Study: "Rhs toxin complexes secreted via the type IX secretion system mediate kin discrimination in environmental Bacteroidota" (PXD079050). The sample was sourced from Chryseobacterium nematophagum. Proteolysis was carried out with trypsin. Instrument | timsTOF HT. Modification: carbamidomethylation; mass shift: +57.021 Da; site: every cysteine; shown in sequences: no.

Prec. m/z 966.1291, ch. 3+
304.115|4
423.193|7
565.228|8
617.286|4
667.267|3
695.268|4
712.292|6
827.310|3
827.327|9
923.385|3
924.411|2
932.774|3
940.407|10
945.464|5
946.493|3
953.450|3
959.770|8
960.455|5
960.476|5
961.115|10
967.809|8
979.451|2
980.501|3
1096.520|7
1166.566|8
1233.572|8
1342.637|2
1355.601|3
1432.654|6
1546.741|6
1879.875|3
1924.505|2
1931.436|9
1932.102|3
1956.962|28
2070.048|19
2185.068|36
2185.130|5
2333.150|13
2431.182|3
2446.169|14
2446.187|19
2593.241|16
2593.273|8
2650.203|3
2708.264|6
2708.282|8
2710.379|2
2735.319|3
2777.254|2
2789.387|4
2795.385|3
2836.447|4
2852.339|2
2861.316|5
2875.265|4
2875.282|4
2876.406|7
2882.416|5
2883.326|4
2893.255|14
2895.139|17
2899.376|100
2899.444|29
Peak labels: b3 304.115; b5 565.228; y10++ 617.286; b6-NH3 695.268; b6 712.292; b7 827.327; b8-NH3 923.385; b8 940.407; precursor-NH3+++ 960.455; y9 1096.520; y20++ 1166.566; y10 1233.572; y13 1546.741; b17-H2O 1879.875; y17 1956.962; y18 2070.048; y19 2185.068; y21 2446.169; y22 2593.241; y23 2708.264; y24-H2O 2777.254
Sequence: TSDFNFDLPAELLAEHPSEHRDEAR
Estimated confidence: 90%
Not ruled out: none close
Formula: C125H186N36O44 | Calculated mass: 2895.3424 Da | Precursor error: +8.0 ppm | Matched intensity: 37% | Bond coverage: 10 of 24 | Protein match: S-adenosylmethionine:tRNA ribosyltransferase-isomerase (queA, A0A3M7LDS9) | Residues: 3-27 | Taxon: Chryseobacterium nematophagum